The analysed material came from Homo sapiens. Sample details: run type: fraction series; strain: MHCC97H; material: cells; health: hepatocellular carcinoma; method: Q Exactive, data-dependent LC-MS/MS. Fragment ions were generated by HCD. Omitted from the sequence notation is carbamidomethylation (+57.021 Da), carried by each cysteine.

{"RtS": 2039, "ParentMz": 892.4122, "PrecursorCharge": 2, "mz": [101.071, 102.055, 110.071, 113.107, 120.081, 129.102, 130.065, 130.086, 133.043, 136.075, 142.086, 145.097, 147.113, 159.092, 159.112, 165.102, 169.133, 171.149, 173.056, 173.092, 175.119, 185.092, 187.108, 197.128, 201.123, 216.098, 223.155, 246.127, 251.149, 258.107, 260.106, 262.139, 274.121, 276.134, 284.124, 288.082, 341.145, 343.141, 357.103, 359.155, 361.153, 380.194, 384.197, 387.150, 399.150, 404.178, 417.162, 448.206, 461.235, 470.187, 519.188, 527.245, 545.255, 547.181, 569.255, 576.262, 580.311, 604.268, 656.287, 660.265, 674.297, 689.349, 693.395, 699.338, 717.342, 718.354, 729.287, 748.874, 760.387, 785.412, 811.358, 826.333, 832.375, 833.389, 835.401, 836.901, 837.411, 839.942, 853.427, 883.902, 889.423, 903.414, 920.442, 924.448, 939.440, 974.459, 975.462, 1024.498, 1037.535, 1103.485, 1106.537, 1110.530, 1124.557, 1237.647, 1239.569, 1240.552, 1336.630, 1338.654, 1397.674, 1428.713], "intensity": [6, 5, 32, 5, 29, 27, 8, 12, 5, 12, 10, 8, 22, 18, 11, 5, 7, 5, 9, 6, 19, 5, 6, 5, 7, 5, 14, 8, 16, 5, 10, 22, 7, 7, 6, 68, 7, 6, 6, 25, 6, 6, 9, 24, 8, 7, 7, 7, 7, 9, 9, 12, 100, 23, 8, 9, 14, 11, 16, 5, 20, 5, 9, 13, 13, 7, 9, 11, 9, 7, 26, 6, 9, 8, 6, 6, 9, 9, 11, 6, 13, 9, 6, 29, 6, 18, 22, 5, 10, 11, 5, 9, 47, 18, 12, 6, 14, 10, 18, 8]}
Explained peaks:
mz,ion
102.055,E immonium
110.071,H immonium
129.102,y1-H2O
130.086,y1-NH3
133.043,C(cam) immonium
147.113,y1
173.056,b2
201.123,internal IS
223.155,internal LH-CO
246.127,internal CI-CO
251.149,internal LH
260.106,internal VC
262.139,y2
274.121,internal CI
284.124,internal EPG
288.082,b3
343.141,internal CIS-H2O
359.155,a4
361.153,internal CIS
380.194,internal LHE
387.150,b4
399.150,internal PGED
448.206,y4
519.188,a5
527.245,y5-H2O
545.255,y5
547.181,b5
656.287,y6-H2O
660.265,b6
674.297,y6
699.338,y12++
729.287,b7-H2O
748.874,y13++
811.358,y7
883.902,prec-NH3++
924.448,y8
1037.535,y9
1106.537,y10-H2O
1110.530,b10
1124.557,y10
1237.647,y11
1239.569,b11
1336.630,b12
1397.674,y12
Assignment: N[+0.9840]GDVCISILHEPGEDK 99%
Modified residues: deamidation on N1; Chemical formula: C74H118N20O29S; Theoretical neutral mass: 1782.8094 Da; Share of listed intensity explained: 60%; Observed mass: 1782.810 Da